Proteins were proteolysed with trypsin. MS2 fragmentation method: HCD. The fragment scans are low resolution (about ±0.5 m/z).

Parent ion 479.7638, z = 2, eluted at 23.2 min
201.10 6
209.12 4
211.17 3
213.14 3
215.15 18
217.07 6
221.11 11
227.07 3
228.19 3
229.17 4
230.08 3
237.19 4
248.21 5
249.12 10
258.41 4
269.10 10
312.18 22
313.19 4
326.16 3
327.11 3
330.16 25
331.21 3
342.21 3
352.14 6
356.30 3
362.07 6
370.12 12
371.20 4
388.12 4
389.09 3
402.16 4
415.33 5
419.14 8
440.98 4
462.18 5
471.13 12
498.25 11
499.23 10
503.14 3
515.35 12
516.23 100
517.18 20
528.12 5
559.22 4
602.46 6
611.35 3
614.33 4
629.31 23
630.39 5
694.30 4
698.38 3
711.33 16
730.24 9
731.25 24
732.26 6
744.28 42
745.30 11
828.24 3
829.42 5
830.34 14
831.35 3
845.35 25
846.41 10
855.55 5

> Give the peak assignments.
y2 at 248.21 | y3 at 362.07 | y4 at 419.14 | y5 at 516.23 | y6 at 629.31 | y7 at 744.28 | y8 at 845.35 | b2 at 215.15 | b3 at 330.16 | b7 at 711.33 | y4-NH3 at 402.16 | y5-H2O at 498.25 | y6-H2O at 611.35 | b3-H2O at 312.18 | b7-NH3 at 694.30 | y5 isotope at 517.18 | y6 isotope at 630.39 | y7 isotope at 745.30 | y8 isotope at 846.41

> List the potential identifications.
- LTDLPGNTK | almost certain

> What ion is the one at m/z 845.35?
The peak at m/z 845.35 is the ion y8, which here means the last 8 residues (TDLPGNTK), charge 1+.